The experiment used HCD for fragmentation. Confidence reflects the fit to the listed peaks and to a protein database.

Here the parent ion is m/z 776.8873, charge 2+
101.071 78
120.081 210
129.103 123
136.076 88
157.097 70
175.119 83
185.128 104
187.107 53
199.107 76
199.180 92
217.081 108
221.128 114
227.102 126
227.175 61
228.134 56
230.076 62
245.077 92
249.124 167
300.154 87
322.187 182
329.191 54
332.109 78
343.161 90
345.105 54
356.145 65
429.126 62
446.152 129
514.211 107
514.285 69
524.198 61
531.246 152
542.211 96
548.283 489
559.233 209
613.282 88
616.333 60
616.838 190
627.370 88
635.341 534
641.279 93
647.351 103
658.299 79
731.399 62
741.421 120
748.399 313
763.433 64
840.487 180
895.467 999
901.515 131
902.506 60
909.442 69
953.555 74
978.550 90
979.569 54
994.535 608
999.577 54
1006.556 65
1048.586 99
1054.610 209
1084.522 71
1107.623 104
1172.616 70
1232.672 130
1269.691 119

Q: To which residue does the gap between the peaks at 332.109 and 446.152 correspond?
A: Peak-to-peak difference 114.043; matches asparagine (N), residue mass 114.043.

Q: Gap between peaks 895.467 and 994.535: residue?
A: The gap equals 99.068 and corresponds to valine (V), which has a residue mass of 99.068.

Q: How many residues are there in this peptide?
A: Residue count: 13.

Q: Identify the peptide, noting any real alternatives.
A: TDDNLVFTVPEFR
P(correct): 0.99

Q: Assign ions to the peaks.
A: 175.119 y_1 +R, 322.187 y_2 +F, 548.283 y_4 +PE, 647.351 y_5 +V, 748.399 y_6 +T, 895.467 y_7 +F, 994.535 y_8 +V, 1107.623 y_9 +L, 217.081 b_2 +TD, 332.109 b_3 +D, 446.152 b_4 +N, 559.233 b_5 +L, 658.299 b_6 +V, 429.126 b_4-NH3, 542.211 b_5-NH3, 641.279 b_6-NH3, 1084.522 b_10-H2O, 199.107 internal PE-CO, 221.128 internal FT-CO, 227.102 internal PE, 228.134 internal NL, 230.076 internal DN, 249.124 internal FT, 343.161 internal DNL, 345.105 internal DDN, 120.081 Imm-F

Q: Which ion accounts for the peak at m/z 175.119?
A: The peak at m/z 175.119 is assigned to y_1, which represents the last residue (R), charge 1+.

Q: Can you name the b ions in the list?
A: b2, b3, b4, b5 and b6.

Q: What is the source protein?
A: Collagen alpha-3(VI) chain (COL6A3, P12111), residues 394 to 406.

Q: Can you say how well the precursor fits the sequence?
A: We calculate m/z 776.8857, so the error is +2.0 ppm.